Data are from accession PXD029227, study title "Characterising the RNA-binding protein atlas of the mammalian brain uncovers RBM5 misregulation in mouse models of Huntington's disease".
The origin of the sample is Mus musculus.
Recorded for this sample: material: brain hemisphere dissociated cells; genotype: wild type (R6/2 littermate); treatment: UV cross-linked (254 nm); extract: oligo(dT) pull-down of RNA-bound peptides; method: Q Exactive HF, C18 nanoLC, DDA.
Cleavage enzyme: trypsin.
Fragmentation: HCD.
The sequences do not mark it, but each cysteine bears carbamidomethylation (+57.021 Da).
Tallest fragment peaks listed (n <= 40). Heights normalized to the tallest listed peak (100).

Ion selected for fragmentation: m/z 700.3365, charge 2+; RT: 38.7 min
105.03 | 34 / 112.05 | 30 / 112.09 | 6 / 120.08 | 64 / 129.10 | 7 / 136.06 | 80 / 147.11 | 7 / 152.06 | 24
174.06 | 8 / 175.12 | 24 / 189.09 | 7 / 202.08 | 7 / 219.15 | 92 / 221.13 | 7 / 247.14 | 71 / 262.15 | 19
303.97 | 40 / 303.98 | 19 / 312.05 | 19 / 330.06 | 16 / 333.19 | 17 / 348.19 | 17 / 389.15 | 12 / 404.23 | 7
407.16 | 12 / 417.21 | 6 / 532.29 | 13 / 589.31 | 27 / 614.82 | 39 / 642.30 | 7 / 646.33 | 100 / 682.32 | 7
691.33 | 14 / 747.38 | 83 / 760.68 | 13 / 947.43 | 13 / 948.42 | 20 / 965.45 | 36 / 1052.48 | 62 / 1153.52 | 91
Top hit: VFTSW[Dioxidation]TGGGAAASR
P(correct): 0.90
Modifications: dioxidation on W5 | Formula: C60H90N18O21 | Mass error: +4.0 ppm | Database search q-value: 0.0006 | Precursor neutral mass: 1398.658 Da | Residues the ladder does not order: V1-F2, G9-A10
Fragment ions: 646.33 y8, 219.15 a2, 1153.52 y12, 747.38 y9, 247.14 b2, 120.08 F immonium, 1052.48 y11, 965.45 y10, 589.31 y7, 175.12 y1, 948.42 y10-NH3, 262.15 y2, 348.19 b3, 333.19 y3, 691.33 precursor-H2O++, 532.29 y6, 947.43 y10-H2O, 407.16 internal-TSW[Dioxidation], 389.15 internal-TSW[Dioxidation]-H2O, 404.23 y4, 189.09 internal-TS, 417.21 b4-H2O, 112.09 R-NH3 immonium